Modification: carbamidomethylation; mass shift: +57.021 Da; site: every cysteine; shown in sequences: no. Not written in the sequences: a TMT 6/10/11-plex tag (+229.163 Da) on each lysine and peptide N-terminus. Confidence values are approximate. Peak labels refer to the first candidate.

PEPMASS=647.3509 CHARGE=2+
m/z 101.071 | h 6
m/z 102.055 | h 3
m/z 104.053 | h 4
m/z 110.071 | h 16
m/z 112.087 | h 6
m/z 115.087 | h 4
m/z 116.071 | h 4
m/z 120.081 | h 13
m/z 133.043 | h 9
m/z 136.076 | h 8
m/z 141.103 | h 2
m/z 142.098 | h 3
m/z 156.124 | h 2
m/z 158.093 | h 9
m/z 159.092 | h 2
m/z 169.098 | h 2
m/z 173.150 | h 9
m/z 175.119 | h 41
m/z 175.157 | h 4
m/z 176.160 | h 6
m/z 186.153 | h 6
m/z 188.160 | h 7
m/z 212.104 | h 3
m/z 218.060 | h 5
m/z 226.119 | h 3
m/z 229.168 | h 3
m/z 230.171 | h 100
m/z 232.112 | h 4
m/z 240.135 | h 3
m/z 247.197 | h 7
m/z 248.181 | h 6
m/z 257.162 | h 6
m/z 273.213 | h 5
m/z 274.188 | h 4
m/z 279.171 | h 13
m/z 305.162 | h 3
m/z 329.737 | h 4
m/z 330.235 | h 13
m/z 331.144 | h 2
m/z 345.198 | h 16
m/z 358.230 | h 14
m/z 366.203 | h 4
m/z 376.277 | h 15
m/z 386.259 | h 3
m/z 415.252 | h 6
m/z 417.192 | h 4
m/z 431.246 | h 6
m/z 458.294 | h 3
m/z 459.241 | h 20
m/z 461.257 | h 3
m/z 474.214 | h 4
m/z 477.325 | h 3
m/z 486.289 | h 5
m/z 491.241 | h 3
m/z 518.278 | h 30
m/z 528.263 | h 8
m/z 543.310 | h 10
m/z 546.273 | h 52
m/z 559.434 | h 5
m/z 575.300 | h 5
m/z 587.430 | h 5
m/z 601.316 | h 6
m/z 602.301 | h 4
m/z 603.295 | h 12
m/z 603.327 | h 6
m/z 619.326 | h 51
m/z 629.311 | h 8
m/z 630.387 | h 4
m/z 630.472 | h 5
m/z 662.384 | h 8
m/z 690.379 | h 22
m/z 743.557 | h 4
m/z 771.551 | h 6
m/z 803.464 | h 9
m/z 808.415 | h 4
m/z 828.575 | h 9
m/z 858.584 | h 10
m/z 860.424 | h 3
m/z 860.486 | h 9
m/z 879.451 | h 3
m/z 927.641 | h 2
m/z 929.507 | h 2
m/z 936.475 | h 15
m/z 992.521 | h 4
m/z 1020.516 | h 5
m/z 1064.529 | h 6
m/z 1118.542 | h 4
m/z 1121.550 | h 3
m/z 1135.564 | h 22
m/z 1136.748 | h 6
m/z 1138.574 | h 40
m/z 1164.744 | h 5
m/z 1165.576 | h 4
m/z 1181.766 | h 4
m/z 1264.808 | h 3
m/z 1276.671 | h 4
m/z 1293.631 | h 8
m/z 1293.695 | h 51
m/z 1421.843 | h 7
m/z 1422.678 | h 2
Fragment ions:
m/z 175.119: y1 +R
m/z 274.188: y2 +V
m/z 491.241: y4 +GC
m/z 808.415: y7 +GFL
m/z 879.451: y8 +A
m/z 936.475: y9 +G
m/z 358.230: b1 +Q
m/z 415.252: b2 +G
m/z 486.289: b3 +A
m/z 543.310: b4 +G
m/z 690.379: b5 +F
m/z 803.464: b6 +L
m/z 860.486: b7 +G
m/z 1020.516: b8 +C
m/z 158.093: y1-NH3
m/z 257.162: y2-NH3
m/z 417.192: y3-NH3
m/z 474.214: y4-NH3
m/z 330.235: a1
m/z 458.294: a3
m/z 662.384: a5
m/z 992.521: a8
m/z 1293.695: parent
m/z 331.144: internal LGC
m/z 101.071: immonium Q
m/z 112.087: immonium R-NH3
m/z 120.081: immonium F
m/z 133.043: immonium C(cam)
m/z 230.171: tag ion
ID: QGAGFLGCVR
Estimated probability: 99%
Modified residues: only the fixed ones | Formula: C53[13C]4H93N16[15N]O15S | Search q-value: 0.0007 | Observed mass: 1292.687 Da

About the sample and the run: This sample is of Homo sapiens origin. Sample conditions: strain: iPSC line with NKX2-1 GFP and SFTPC tdTomato reporters; material: iPSC-derived alveolar epithelial type 2 cells; genotype: doxycycline-inducible KRAS G12D in AAVS1; extract: whole proteome; tmt mix: doxycycline vs vehicle. The digestion used trypsin. The mass spectrometer was Q Exactive HF-X. Where isotope peaks gave a fragment's charge, it was converted to its singly charged m/z.